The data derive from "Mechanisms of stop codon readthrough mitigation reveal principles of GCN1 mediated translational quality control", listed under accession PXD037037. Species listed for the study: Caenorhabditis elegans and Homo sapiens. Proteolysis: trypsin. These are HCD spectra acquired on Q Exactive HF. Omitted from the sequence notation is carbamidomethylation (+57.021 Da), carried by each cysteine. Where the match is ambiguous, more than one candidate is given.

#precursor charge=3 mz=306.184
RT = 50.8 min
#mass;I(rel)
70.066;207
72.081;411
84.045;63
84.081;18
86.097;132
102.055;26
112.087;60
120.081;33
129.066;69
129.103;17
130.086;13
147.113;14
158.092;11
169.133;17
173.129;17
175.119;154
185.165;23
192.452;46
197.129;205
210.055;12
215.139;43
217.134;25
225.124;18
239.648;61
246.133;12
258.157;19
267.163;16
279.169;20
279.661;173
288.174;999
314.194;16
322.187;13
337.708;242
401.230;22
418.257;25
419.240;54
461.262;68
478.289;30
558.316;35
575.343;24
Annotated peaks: 175.119 -> y(1)+ +R; 478.289 -> y(3)+ +FR; 239.648 -> y(3)++; 575.343 -> y(4)+ +P; 288.174 -> y(4)++; 192.452 -> y(4)+++; 337.708 -> y(5)++ +V; 158.092 -> y(1)-NH3+; 314.194 -> y(2)-NH3+; 461.262 -> y(3)-NH3+; 558.316 -> y(4)-NH3+; 279.661 -> y(4)-NH3++; 225.124 -> b(2)-H2O+; 102.055 -> a(1)+; 215.139 -> a(2)+; 169.133 -> int. VP-CO; 197.129 -> int. VP; 401.230 -> int. PFR; 70.066 -> imm. P; 72.081 -> imm. V; 84.045 -> imm. E-H2O; 86.097 -> imm. L/I; 112.087 -> imm. R-NH3; 120.081 -> imm. F
Peptide: EIVPFRR - 0.98
Mods: none | Calculated mass: 915.5290 Da | Matched intensity: 89% | Bond coverage: 4 of 6 | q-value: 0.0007 | Protein: Large ribosomal subunit protein uL22 (rpl-17, Q9BL19) | Protein positions: 58-64 | Taxon: Caenorhabditis elegans | Stretches of unproven order: E1-I2, F5-R6